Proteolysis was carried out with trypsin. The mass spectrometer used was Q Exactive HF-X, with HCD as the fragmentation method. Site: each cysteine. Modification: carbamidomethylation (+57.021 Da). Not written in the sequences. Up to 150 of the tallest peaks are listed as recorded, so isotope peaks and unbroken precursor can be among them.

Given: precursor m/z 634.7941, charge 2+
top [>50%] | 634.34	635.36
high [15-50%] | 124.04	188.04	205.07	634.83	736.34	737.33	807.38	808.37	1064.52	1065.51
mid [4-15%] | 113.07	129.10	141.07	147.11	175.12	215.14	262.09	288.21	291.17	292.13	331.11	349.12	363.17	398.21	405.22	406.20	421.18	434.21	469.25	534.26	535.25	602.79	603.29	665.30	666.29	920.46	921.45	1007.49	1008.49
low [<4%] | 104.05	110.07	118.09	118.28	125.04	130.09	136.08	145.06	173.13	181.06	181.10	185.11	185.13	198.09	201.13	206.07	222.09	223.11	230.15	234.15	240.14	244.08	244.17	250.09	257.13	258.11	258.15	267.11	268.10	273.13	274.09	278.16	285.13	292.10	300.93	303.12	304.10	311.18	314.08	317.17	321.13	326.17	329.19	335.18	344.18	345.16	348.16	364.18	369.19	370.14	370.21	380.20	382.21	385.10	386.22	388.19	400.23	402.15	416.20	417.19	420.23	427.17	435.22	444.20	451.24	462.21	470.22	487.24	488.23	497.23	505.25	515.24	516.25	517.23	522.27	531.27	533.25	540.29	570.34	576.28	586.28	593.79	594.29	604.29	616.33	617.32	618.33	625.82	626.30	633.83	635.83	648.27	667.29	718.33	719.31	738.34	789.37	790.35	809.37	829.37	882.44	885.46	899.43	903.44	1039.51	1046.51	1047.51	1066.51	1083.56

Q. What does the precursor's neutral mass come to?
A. The neutral mass is 1267.574 Da, from (m/z − 1.00728) × 2.

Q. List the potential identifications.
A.
  GM(+15.99)GSLAAMENGSK | 99%

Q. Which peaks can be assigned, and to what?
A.
147.11  y1
234.15  y2
291.17  y3
405.22  y4
534.26  y5
665.30  y6
736.34  y7
807.38  y8
920.46  y9
1007.49  y10
1064.52  y11
205.07  b2
262.09  b3
349.12  b4
462.21  b5
533.25  b6
129.10  y1-H2O
130.09  y1-NH3
388.19  y4-NH3
516.25  y5-H2O
517.23  y5-NH3
648.27  y6-NH3
718.33  y7-H2O
719.31  y7-NH3
789.37  y8-H2O
790.35  y8-NH3
903.44  y9-NH3
1046.51  y11-H2O
141.07  b2-CH4SO
198.09  b3-CH4SO
244.08  b3-H2O
285.13  b4-CH4SO
331.11  b4-H2O
398.21  b5-CH4SO
444.20  b5-H2O
469.25  b6-CH4SO
515.24  b6-H2O
540.29  b7-CH4SO
586.28  b7-H2O
321.13  a4
434.21  a5
505.25  a6
602.79  prec-CH4SO²⁺
145.06  int(GS)
173.13  int(SL-CO)
185.13  int(LA)
201.13  int(SL)
240.14  int(GSL-H2O)
258.15  int(GSL)
274.09  int(M(+15.99)GS-H2O)
292.10  int(M(+15.99)GS)
329.19  int(GSLA)
104.05  Imm-M
206.07  b2 M+1
435.22  a5 M+1

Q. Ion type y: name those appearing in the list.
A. y1, y2, y3, y4, y5, y6, y7, y8, y9, y10 and y11.

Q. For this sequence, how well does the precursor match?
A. Calculation gives m/z 634.7841, hence an error of +15.7 ppm.